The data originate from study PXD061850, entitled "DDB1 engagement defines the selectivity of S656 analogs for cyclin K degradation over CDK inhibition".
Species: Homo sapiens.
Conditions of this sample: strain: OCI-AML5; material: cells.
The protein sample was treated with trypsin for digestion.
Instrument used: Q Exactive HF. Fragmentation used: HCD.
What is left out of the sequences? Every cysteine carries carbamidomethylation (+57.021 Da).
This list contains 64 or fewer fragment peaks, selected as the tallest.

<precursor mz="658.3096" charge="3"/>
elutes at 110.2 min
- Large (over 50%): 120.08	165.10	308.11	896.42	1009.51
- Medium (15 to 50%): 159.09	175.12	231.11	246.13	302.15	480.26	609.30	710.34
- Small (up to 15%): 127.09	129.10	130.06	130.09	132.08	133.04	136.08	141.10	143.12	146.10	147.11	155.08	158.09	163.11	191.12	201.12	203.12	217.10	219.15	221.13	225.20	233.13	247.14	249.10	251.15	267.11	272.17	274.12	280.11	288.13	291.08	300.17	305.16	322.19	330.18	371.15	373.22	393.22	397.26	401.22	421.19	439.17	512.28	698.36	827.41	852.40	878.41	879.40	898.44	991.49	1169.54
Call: (+26)-FGAVWTGDNTAEWDHLK
Posterior probability: 75%
Annotation:
m/z 147.11: y_1
m/z 397.26: y_3
m/z 512.28: y_4
m/z 698.36: y_5
m/z 827.41: y_6
m/z 898.44: y_7
m/z 231.11: b_2
m/z 302.15: b_3
m/z 401.22: b_4
m/z 129.10: y_1-H2O
m/z 130.09: y_1-NH3
m/z 146.10: a_1
m/z 203.12: a_2
m/z 373.22: a_4
m/z 439.17: WDH internal
m/z 120.08: imm(F)
m/z 159.09: imm(W)